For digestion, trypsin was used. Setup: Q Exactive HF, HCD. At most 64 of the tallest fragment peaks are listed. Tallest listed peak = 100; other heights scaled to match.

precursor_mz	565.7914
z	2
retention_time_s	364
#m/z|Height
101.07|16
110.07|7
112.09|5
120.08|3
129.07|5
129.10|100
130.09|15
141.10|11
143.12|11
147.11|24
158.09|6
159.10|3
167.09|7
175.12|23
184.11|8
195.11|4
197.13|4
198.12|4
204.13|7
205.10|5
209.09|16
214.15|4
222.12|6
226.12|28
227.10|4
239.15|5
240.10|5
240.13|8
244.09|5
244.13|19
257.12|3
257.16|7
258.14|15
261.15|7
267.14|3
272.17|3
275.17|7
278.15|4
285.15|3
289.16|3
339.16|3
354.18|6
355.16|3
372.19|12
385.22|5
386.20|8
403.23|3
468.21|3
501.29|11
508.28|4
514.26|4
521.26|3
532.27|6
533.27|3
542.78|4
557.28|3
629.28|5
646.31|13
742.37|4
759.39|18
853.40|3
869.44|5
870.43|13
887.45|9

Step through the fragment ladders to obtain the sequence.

The precursor m/z of 565.7914 at charge 2+ translates to a neutral mass of 1129.568 Da.

The y series is read from the C-terminus and starts from water plus a proton (19.018):
y1 147.11: +128.09 = K
y2 275.17: +128.06 = Q
y3 403.23: +128.06 = Q
y4 532.27: +129.04 = E
y5 646.31: +114.04 = N
y6 759.39: +113.08 = L/I
y7 887.45: +128.06 = Q
Subtracting the last y ion from MH+: 243.13 = a gap, perhaps D + K, or R + S

b series | from N-terminus | start H+ (1.007):
b2 244.13: +243.12 = a gap, perhaps D + K, or R + S
b3 372.19: +128.06 = Q

That gives (243.12 Da)QLNEQQK; these steps do not settle the rest. Read L as L or I.

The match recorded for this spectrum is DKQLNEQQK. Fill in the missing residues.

243.12: DK, 243.122 by calculation
Total: 1129.573 Da calculated, 1129.568 Da from the precursor.

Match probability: 0.99
Peak identities: 101.07 [imm(Q)]; 129.10 [y1-H2O]; 130.09 [y1-NH3]; 147.11 [y1]; 226.12 [b2-H2O]; 227.10 [b2-NH3]; 244.13 [b2]; 257.16 [y2-H2O]; 258.14 [y2-NH3]; 275.17 [y2]; 354.18 [b3-H2O]; 355.16 [b3-NH3]; 372.19 [b3]; 385.22 [y3-H2O]; 386.20 [y3-NH3]; 403.23 [y3]; 508.28 [y8(2+)]; 514.26 [y4-H2O]; 532.27 [y4]; 557.28 [precursor-NH3(2+)]; 629.28 [y5-NH3]; 646.31 [y5]; 742.37 [y6-NH3]; 759.39 [y6]; 869.44 [y7-H2O]; 870.43 [y7-NH3]; 887.45 [y7]